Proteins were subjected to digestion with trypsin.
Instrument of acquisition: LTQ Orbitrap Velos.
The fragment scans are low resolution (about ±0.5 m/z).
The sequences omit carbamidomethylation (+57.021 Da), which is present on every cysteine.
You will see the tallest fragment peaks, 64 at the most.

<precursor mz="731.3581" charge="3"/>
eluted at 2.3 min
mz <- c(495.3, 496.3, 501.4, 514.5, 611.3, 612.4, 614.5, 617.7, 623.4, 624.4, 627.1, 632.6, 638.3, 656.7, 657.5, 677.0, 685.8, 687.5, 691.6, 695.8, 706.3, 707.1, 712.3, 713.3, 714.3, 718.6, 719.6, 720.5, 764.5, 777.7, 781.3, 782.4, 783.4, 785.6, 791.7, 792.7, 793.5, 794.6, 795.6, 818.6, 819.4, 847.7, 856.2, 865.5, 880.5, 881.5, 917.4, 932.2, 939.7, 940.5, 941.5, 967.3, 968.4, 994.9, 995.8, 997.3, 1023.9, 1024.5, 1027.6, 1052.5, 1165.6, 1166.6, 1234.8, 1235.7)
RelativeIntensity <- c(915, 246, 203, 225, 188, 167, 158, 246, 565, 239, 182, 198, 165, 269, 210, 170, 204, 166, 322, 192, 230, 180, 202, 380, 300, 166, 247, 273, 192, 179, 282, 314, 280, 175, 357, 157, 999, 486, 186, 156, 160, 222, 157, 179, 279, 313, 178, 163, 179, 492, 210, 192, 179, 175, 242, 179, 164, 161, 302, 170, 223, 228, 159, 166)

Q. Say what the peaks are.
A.
| m/z | ion |
|---|---|
| 495.3 | y4 |
| 623.4 | y5 +Q |
| 793.5 | y7 +GI |
| 940.5 | y8 +F |
| 1027.6 | y9 +S |
| 791.7 | y15++ |
| 611.3 | b5 |
| 781.3 | b7 +GL |
| 880.5 | b8 +V |
| 1052.5 | b10 +DG |
| 1165.6 | b11 +L |
| 627.1 | b12++ +S |
| 785.6 | b15++ +FGI |
| 691.6 | b13-H2O++ |
| 496.3 | y4 13C |
| 624.4 | y5 13C |
| 794.6 | y7 13C |
| 941.5 | y8 13C |

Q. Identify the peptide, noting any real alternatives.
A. NSDFFGLVDGLSFGIQYQGK
Certainty: very high, 99%

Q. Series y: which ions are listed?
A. y4, y5, y7, y8, y9 and y15.

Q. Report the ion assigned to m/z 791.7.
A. m/z 791.7: y15++, the last 15 residues (GLVDGLSFGIQYQGK), charge 2+.

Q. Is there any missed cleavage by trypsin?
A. Zero.